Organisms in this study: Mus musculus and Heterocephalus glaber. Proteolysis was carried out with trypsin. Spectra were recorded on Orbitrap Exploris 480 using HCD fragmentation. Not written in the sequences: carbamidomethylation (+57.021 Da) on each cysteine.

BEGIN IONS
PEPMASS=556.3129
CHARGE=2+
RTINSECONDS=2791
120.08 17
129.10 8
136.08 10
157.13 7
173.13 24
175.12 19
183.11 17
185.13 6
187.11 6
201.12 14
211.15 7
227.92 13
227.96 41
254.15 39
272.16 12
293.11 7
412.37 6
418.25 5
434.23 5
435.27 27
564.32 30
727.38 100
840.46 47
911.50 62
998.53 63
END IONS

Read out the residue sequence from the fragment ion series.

The precursor's neutral mass is 1110.611 Da, given m/z 556.3129 and charge 2+.

y ladder (C-terminus first), start = water + proton (19.018):
y1 175.12: +156.10 = R
y3 435.27: +260.15 = a gap that could be F + L/I
y4 564.32: +129.05 = E
y5 727.38: +163.06 = Y
y6 840.46: +113.08 = L/I
y7 911.50: +71.04 = A
y8 998.53: +87.03 = S
From the last y ion to the intact peptide (MH+): 113.09 = L/I

Stepping through the b ions from the N-terminus, beginning from a proton (1.007):
b2 201.12: +200.11 = a gap that could be L/I + S, or T + V
b3 272.16: +71.04 = A

So far the sequence reads LSALYE{260.15}R, with masses in place of the unread parts. Leu and Ile weigh the same, so both are written L.

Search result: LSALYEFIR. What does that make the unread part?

FI weighs 260.152, for the gap of 260.15.
Total: 1110.607 Da calculated, 1110.611 Da from the precursor.

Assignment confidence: very high
What each peak is: immonium F = 120.08 | immonium Y = 136.08 | int AL-CO = 157.13 | a2 = 173.13 | y1 = 175.12 | b2-H2O = 183.11 | int AL = 185.13 | b2 = 201.12 | b3-H2O = 254.15 | b3 = 272.16 | int YE = 293.11 | y3-NH3 = 418.25 | y3 = 435.27 | y4 = 564.32 | y5 = 727.38 | y6 = 840.46 | y7 = 911.50 | y8 = 998.53